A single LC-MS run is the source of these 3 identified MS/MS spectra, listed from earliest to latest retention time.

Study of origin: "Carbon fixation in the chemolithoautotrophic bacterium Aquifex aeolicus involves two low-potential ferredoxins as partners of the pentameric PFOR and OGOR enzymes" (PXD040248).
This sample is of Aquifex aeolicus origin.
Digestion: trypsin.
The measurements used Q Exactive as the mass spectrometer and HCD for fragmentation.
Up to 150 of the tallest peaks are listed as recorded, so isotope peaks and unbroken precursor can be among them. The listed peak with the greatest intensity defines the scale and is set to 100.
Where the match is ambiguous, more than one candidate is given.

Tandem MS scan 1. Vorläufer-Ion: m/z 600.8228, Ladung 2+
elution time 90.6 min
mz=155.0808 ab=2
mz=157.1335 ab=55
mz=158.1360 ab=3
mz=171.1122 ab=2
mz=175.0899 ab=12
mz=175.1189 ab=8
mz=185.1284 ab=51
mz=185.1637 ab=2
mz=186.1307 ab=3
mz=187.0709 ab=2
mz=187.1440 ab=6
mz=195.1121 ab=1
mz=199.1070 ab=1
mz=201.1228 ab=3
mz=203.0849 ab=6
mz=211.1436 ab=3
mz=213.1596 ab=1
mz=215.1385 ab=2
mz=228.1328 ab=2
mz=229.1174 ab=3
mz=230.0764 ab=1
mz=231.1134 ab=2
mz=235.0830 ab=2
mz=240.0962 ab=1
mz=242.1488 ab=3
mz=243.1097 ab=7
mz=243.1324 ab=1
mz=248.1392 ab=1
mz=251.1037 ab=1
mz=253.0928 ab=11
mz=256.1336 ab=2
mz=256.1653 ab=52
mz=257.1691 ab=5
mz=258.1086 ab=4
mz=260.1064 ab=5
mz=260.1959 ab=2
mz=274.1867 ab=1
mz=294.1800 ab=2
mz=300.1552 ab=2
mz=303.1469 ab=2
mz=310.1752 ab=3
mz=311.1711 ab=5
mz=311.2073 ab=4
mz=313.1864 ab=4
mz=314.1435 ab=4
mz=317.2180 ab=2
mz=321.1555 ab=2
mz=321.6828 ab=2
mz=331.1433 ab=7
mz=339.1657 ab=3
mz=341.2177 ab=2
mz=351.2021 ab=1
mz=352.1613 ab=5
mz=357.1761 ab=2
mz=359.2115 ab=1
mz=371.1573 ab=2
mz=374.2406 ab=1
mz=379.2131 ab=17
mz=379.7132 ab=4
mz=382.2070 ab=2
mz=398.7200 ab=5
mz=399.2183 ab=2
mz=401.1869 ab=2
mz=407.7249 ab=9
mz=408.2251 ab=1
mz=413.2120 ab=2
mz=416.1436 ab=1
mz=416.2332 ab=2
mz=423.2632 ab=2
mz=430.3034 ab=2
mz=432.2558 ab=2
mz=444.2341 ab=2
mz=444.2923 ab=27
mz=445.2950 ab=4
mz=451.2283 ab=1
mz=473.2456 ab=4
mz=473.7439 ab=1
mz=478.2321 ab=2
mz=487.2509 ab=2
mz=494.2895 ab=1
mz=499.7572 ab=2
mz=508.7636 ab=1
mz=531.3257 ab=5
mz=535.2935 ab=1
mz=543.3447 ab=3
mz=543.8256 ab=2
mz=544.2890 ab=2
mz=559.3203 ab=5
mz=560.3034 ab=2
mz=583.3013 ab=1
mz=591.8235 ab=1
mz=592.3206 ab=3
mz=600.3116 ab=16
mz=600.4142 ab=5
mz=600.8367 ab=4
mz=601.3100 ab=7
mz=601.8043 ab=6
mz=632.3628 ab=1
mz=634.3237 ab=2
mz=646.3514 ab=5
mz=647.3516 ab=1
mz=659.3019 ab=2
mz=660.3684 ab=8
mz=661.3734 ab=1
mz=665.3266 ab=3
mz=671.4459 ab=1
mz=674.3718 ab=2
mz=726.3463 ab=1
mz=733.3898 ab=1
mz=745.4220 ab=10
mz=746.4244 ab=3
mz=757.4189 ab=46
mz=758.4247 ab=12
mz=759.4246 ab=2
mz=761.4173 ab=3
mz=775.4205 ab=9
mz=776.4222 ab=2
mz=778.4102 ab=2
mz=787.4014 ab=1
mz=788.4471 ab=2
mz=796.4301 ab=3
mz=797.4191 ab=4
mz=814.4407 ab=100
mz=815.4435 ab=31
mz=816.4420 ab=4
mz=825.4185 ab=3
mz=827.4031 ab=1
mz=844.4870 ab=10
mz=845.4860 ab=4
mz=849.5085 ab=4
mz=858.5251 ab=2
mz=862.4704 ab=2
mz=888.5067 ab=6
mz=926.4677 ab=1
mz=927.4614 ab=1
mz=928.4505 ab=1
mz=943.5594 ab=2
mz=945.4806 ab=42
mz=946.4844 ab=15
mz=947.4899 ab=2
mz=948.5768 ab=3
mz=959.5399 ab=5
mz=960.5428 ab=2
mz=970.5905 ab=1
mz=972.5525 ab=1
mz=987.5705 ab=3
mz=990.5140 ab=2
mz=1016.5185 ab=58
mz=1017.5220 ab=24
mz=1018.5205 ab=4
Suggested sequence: AIAMGPTDGLVR, probability 99%
Modifications: none; Theoretical neutral mass: 1199.6332 Da; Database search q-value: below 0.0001
Peak annotations:
814.44  y8
1016.52  y10
157.13  a2
256.17  b3
185.13  b2
757.42  y7
945.48  y9
815.44  y8 M+1
444.29  y4
1017.52  y10 M+1
379.21  y7(2+)
946.48  y9 M+1
758.42  y7 M+1
175.09  internal AM-CO
407.72  y8(2+)
175.12  y1
660.37  y6
203.08  internal AM
559.32  y5
398.72  y8-H2O(2+)
260.11  internal AMG
257.17  b3 M+1
379.71  y7(2+) M+1
1018.52  y10 M+2
445.30  y4 M+1
473.25  y9(2+)
816.44  y8 M+2
797.42  y8-NH3
158.14  a2 M+1
186.13  b2 M+1
796.43  y8-H2O
759.42  y7 M+2
371.16  internal GPTD
155.08  internal GP
947.49  y9 M+2
171.11  internal GL
399.22  y8-H2O(2+) M+1
185.16  internal LV-CO
499.76  y10-H2O(2+)
321.68  y6-H2O(2+)
274.19  y2
591.82  precursor-H2O(2+)
927.46  b10
508.76  y10(2+)
928.45  y9-NH3
408.23  y8(2+) M+1
199.11  internal PT
213.16  internal LV
661.37  y6 M+1
473.74  y9(2+) M+1
Further peaks fit a co-eluting peptide: DHVVVDIIYK (2+, m/z 600.83): b2 253.09, y2 310.18, b3 352.16, y3 423.26, b4 451.23, b6 665.33, b7 778.41, y7 849.51, y8 948.58

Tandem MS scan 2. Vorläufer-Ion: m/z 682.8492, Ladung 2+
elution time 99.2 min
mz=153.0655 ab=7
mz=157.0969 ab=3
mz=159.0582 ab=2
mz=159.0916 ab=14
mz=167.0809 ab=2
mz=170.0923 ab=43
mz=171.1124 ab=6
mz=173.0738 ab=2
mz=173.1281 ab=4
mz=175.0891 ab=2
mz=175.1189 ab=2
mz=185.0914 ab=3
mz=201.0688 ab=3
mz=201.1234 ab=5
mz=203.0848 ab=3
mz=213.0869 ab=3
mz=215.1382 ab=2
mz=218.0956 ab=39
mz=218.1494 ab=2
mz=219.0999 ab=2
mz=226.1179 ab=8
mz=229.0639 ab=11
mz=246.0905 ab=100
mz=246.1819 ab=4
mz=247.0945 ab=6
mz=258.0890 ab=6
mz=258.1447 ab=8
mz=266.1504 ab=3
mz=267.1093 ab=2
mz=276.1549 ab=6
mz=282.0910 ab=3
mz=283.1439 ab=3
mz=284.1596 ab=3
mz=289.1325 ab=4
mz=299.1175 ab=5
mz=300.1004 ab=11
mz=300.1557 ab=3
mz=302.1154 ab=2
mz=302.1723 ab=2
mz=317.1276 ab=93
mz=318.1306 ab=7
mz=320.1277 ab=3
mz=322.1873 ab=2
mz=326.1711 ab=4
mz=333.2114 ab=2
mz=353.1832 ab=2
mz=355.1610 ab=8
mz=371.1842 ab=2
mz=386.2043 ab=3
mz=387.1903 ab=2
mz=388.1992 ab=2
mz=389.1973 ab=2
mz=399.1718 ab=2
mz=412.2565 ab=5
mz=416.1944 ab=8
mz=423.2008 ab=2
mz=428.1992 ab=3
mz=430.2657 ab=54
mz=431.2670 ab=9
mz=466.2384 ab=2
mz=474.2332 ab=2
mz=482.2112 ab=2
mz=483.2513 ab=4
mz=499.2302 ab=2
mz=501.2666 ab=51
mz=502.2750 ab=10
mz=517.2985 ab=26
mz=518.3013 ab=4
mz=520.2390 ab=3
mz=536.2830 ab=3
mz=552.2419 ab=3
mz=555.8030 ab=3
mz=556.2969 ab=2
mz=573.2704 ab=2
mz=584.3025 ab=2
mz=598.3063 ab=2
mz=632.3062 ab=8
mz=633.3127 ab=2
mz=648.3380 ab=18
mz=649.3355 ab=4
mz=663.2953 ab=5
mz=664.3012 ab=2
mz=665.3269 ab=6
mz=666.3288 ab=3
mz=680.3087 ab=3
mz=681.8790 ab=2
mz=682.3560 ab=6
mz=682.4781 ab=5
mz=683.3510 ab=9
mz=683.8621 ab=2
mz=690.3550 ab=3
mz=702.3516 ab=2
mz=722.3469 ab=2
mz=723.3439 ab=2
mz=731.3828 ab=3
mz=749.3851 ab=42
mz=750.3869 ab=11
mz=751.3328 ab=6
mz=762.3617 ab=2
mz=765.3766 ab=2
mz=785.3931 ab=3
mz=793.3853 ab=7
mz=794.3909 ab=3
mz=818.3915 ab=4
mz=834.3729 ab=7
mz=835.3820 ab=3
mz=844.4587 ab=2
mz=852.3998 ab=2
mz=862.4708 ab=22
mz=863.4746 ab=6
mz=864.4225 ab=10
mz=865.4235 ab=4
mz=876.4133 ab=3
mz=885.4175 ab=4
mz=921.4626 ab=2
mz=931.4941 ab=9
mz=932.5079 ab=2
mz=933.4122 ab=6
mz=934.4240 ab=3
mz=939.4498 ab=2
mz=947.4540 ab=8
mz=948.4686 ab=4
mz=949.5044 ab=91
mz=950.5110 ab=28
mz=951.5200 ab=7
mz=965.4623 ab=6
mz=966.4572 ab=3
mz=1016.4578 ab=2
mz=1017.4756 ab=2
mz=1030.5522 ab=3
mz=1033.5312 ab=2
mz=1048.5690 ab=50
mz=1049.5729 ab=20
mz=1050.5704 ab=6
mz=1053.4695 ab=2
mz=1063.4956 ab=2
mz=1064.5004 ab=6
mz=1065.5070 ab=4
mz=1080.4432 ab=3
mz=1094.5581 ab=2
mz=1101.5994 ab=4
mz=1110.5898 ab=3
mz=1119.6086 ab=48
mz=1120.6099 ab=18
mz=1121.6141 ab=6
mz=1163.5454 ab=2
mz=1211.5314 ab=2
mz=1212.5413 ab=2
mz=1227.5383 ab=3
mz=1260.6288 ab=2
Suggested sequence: NMAVSLTMSPSVK, probability 99%
Modifications: none; Theoretical neutral mass: 1363.6840 Da; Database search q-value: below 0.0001
Peak annotations:
246.09  b2
317.13  b3
949.50  y9
430.27  y4
1048.57  y10
1119.61  y11
749.39  y7
218.10  a2
950.51  y9 M+1
517.30  y5
862.47  y8
1049.57  y10 M+1
648.34  y6
1120.61  y11 M+1
750.39  y7 M+1
300.10  b3-NH3
229.06  b2-NH3
931.49  y9-H2O
431.27  y4 M+1
258.14  internal AVS
416.19  b4
951.52  y9 M+2
318.13  b3 M+1
247.09  b2 M+1
1121.61  y11 M+2
863.47  y8 M+1
1050.57  y10 M+2
201.12  internal SL
299.12  b3-H2O
412.26  y4-H2O
289.13  a3
518.30  y5 M+1
649.34  y6 M+1
173.13  internal SL-CO
246.18  y2
1101.60  y11-H2O
266.15  internal PSV-H2O
284.16  internal PSV
1030.55  y10-H2O
185.09  internal SP
157.10  internal SP-CO
203.08  internal MA
320.13  internal TMS
219.10  a2 M+1
388.20  a4
302.12  internal TMS-H2O
215.14  internal LT
399.17  b4-NH3
302.17  internal SLT
844.46  y8-H2O
598.31  b6-H2O
175.09  internal MA-CO
167.08  internal SP-H2O
333.21  y3
Further peaks fit a co-eluting peptide: IGEVHEGAATMDWM(+15.99)PQEK (3+, m/z 682.31): b2 171.11, y2 276.15, b3 300.16, y4 501.27, b5 536.28, b6 665.33, b7 722.35, b8 793.39, b9 864.42, b10 965.46, y8 1080.44, b12 1211.53

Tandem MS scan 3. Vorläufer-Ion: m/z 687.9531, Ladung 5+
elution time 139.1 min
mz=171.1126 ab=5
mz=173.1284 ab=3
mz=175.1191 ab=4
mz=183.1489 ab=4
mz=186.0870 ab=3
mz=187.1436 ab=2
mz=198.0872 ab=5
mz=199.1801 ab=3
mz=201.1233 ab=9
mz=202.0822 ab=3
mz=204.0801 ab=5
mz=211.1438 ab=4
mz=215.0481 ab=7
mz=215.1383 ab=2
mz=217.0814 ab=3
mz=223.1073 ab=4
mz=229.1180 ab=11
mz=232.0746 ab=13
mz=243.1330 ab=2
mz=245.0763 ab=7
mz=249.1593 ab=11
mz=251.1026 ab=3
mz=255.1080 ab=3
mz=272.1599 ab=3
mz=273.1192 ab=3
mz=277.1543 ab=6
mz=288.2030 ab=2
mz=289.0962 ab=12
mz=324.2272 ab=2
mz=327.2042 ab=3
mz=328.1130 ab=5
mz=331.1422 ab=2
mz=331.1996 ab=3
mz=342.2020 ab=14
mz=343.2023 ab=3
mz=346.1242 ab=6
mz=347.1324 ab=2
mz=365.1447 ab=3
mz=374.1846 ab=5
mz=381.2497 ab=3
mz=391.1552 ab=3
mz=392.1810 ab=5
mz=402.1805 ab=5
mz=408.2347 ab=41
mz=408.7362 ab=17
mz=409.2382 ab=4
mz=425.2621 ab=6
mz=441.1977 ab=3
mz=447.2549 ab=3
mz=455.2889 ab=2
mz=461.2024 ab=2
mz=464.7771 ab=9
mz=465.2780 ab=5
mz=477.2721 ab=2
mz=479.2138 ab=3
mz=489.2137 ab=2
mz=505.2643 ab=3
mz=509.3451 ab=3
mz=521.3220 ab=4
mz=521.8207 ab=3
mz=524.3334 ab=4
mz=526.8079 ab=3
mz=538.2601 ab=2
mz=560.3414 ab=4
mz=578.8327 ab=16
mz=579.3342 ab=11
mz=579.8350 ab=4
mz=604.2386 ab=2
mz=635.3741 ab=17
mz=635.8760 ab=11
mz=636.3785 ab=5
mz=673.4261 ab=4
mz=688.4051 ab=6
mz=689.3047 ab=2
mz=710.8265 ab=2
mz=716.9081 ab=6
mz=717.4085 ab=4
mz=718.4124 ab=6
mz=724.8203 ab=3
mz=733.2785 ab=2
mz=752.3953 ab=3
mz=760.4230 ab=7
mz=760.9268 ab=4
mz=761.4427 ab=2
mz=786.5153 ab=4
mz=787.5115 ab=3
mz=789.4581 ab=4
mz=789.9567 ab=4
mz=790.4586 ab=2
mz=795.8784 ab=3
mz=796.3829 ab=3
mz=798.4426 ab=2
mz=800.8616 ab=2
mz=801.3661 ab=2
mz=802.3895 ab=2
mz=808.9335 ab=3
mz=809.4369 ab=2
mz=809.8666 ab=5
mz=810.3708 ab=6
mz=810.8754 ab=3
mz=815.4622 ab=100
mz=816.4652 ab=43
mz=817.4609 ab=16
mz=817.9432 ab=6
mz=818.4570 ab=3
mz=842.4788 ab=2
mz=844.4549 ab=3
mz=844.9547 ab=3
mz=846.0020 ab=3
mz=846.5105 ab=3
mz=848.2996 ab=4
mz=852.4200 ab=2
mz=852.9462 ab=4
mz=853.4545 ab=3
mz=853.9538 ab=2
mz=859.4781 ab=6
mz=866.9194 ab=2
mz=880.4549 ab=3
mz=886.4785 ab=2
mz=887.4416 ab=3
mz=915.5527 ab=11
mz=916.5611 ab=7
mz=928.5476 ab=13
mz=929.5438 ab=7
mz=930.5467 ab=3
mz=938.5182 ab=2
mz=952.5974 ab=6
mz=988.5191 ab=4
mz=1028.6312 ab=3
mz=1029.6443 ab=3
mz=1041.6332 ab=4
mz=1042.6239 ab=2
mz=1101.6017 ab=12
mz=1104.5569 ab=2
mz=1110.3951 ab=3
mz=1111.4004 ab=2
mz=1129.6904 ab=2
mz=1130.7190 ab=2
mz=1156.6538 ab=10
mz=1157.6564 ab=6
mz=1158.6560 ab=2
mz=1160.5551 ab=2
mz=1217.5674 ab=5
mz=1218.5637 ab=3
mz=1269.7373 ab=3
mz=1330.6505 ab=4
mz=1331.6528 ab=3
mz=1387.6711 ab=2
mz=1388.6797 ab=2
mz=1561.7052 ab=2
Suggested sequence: AC(+57.02)GLSDEDFDKPLIGIANSYIDIIPGHVHLR, probability 99%
Modifications: carbamidomethylation on C2; Theoretical neutral mass: 3434.7293 Da; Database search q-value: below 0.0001
Peak annotations:
815.46  y7
816.47  y7 M+1
408.23  y7(2+)
635.37  y11(2+)
408.74  y7(2+) M+1
578.83  y10(2+)
342.20  internal IDI
232.07  b2
928.55  y8
289.10  b3
579.33  y10(2+) M+1
249.16  internal YI-CO
229.12  internal ID
635.88  y11(2+) M+1
1156.65  y10
201.12  internal LS
464.78  y8(2+)
760.42  y13(2+)
929.54  y8 M+1
245.08  internal DE
810.37  b15(2+) M+1
1157.66  y10 M+1
716.91  y12(2+)
425.26  y3
277.15  internal YI
718.41  y6
402.18  b4
374.18  a4
171.11  internal GL
392.18  internal YID
465.28  y8(2+) M+1
636.38  y11(2+) M+2
809.87  b15(2+)
204.08  a2
409.24  y7(2+) M+2
760.93  y13(2+) M+1
223.11  internal SY-CO
717.41  y12(2+) M+1
175.12  y1
524.33  y4
1041.63  y9
579.84  y10(2+) M+2
183.15  internal PL-CO
521.32  y9(2+)
211.14  internal PL
848.30  b8
202.08  internal NS
810.88  b15(2+) M+2
365.14  internal NSY
505.26  internal YIDI
217.08  internal DE-CO
173.13  internal LS-CO
1110.40  b10
844.45  y15-NH3(2+)
479.21  internal SYID
186.09  internal AN
808.93  y14-NH3(2+)
273.12  internal ANS
724.82  b13(2+)
331.20  y5(2+)
521.82  y9(2+) M+1
381.25  internal PLIG
255.11  internal ANS-H2O
930.55  y8 M+2
251.10  internal SY
343.20  internal IDI M+1
1269.74  y11
844.95  y15-NH3(2+) M+1
809.44  y14-NH3(2+) M+1
798.44  y7-NH3
331.14  internal C(+57.02)GL
604.24  b6
347.13  internal NSY-H2O
489.21  b5
455.29  internal IDII
801.37  b15-H2O(2+) M+1
800.86  b15-H2O(2+)
288.20  y2
324.23  internal PLI
1158.66  y10 M+2
1561.71  b14
1111.40  b10 M+1
733.28  b7